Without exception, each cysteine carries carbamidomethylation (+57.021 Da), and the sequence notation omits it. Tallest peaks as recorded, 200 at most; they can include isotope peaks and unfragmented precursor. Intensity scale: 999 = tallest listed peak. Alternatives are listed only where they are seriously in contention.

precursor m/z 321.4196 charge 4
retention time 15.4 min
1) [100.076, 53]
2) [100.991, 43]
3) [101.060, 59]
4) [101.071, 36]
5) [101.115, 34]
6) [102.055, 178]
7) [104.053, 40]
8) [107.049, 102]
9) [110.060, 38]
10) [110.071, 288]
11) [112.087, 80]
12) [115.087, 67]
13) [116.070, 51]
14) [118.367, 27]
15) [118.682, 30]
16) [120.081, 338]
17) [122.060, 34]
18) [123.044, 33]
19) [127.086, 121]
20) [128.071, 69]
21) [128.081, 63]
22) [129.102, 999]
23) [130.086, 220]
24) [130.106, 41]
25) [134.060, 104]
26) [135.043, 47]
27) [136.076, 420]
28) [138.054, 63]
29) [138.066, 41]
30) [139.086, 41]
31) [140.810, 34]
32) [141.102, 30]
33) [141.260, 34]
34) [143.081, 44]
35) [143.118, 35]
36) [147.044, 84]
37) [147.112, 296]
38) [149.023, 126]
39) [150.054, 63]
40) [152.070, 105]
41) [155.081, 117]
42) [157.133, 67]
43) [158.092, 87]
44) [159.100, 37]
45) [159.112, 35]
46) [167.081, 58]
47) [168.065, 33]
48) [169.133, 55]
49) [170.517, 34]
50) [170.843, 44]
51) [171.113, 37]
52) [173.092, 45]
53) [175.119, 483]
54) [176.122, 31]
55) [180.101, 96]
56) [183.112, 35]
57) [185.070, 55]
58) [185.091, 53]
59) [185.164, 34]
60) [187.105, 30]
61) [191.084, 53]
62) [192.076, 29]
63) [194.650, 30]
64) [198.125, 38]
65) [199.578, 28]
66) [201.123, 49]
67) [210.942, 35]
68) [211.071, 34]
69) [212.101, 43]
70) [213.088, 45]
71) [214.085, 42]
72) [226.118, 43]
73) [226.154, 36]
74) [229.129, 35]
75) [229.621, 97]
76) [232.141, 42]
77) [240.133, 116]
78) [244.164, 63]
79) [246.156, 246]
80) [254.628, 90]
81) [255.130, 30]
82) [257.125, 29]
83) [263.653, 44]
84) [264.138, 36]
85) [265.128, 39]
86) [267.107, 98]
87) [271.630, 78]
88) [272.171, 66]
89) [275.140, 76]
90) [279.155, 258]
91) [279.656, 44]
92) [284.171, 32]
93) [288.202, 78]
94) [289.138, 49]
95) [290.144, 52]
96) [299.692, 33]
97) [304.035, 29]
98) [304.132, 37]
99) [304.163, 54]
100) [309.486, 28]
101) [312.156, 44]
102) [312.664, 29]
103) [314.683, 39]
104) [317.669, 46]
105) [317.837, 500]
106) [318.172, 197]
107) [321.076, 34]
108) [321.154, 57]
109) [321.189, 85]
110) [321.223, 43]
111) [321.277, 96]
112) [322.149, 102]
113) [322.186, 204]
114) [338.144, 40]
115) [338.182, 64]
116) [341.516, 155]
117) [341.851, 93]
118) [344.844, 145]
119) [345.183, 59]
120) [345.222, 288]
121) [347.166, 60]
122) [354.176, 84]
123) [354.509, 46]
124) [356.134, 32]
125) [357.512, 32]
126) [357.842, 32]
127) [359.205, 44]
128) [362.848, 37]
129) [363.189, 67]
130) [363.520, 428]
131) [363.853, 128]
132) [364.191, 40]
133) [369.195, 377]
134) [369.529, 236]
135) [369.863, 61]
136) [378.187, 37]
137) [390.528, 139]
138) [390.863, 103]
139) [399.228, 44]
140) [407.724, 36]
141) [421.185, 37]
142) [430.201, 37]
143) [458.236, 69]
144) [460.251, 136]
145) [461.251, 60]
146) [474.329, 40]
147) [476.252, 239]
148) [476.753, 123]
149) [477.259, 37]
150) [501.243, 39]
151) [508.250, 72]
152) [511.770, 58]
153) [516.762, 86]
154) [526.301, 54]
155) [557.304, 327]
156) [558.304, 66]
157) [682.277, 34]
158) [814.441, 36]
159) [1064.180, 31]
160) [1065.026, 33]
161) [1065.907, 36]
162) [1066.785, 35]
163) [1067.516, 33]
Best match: LM(ox)AHEKPDVAR
Conf.: near certain
Other contenders: none in contention
PTMs: oxidation on M2
Theoretical neutral mass: 1281.6500 Da
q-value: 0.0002
Protein match: V-type proton ATPase subunit H (AXG93_4201s1610, A0A176WBA2)
Protein positions: 428-438
Interpreted peaks: 102.06 -> imm E, 104.05 -> imm M, 110.07 -> imm H, 112.09 -> imm R-17, 158.09 -> y1-17, 175.12 -> y1, 176.12 -> y1 M+1, 229.13 -> y2-17, 246.16 -> y2, 275.14 -> b7(3+), 279.16 -> y5(2+), 279.66 -> y5(2+) M+1, 312.16 -> internal-PDV, 317.84 -> y8(3+), 318.17 -> y8(3+) M+1, 338.14 -> internal-AHE, 341.52 -> y9(3+), 341.85 -> y9(3+) M+1, 345.22 -> y3, 390.53 -> y10(3+), 390.86 -> y10(3+) M+1, 407.72 -> y7(2+), 460.25 -> y4, 461.25 -> y4 M+1, 476.25 -> y8(2+), 476.75 -> y8(2+) M+1, 511.77 -> y9(2+), 557.30 -> y5, 558.30 -> y5 M+1, 814.44 -> y7

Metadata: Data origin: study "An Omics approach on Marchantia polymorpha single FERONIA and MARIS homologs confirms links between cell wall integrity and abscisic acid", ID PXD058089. Sample species: Marchantia polymorpha. Recorded for this sample: run type: fraction series; material: thallus with rhizoids; pooled conditions: Tak-1, Tak-2, Mpfer-1, Mpmri-1; extract: strong cation exchange fractionation; fraction: SCX fraction 8. The proteins were cleaved with trypsin. Acquired on Q Exactive Plus with HCD.